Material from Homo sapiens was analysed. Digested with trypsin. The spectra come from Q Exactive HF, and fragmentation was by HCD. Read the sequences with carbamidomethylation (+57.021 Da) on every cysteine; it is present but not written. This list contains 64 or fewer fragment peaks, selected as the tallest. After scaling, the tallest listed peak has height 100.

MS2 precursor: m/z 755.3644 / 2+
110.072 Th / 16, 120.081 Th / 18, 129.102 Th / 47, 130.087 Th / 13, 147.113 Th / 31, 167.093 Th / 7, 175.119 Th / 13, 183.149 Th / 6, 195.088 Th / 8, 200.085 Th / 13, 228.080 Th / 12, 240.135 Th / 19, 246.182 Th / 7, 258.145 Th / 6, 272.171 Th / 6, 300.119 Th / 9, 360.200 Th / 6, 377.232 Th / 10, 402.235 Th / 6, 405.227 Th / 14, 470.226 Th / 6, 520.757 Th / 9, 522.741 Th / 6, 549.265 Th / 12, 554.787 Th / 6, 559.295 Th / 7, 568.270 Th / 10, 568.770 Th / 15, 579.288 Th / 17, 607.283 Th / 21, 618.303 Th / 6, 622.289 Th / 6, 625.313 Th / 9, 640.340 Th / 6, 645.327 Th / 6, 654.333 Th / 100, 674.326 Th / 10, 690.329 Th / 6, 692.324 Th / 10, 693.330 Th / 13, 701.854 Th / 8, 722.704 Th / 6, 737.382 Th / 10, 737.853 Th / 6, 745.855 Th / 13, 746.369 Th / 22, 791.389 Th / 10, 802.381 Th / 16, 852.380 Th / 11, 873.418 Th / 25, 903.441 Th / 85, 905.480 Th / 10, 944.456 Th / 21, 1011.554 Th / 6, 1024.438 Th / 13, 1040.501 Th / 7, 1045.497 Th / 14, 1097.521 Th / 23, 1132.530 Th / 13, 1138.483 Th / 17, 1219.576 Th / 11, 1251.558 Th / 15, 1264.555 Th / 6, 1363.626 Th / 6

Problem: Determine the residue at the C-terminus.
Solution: Residue: lysine (K).

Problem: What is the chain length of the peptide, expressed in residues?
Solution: Number of residues: 14.

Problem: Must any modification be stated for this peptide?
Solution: No reportable modification.

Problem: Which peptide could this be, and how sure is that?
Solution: SDPLGHPNSEETVK
Reliability: very strong

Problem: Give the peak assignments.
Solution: y1 (147.113); y2 (246.182); y8 (903.441); y9 (1040.501); y9++ (520.757); y10 (1097.521); y10++ (549.265); y12++ (654.333); b3 (300.119); b5 (470.226); b6 (607.283); b12 (1264.555); y1-H2O (129.102); y1-NH3 (130.087); y12-H2O++ (645.327); a6 (579.288); int(GH-CO) (167.093); int(GH) (195.088); int(PLGH) (405.227); imm H (110.072)

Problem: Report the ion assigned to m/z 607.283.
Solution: m/z 607.283 is due to b6, that is, the first 6 residues (SDPLGH), charge 1+.

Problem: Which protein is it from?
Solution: Histone-lysine N-methyltransferase SETD2 (SETD2, Q9BYW2), residues 1178 to 1191.

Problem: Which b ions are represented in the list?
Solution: b3, b5, b6 and b12.

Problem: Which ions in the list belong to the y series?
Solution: y1, y2, y8, y9, y10 and y12.